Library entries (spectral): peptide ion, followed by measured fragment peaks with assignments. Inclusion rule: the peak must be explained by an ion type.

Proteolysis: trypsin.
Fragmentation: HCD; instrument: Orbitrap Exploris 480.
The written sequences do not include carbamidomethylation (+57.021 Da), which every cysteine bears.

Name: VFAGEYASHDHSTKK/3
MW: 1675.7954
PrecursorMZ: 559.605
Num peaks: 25
102.055 5 imm E
110.071 10 imm H
120.080 64 imm F
129.102 27 y1-H2O
130.086 4 y1-NH3
136.076 7 imm Y
147.113 10 y1
219.149 72 a2
247.143 33 b2
258.107 6 internal AGE
275.206 4 y2
505.755 5 y9(2+)
587.282 12 y10(2+)
600.346 10 y5
651.798 9 y11(2+)
671.311 6 y12-H2O(2+)
680.316 38 y12(2+)
706.831 14 y13-H2O(2+)
715.382 6 y6
715.835 100 y13(2+)
780.366 5 y14-H2O(2+)
789.368 35 y14(2+)
852.434 6 y7
939.465 12 y8
1010.494 10 y9
Estimated probability: 0.99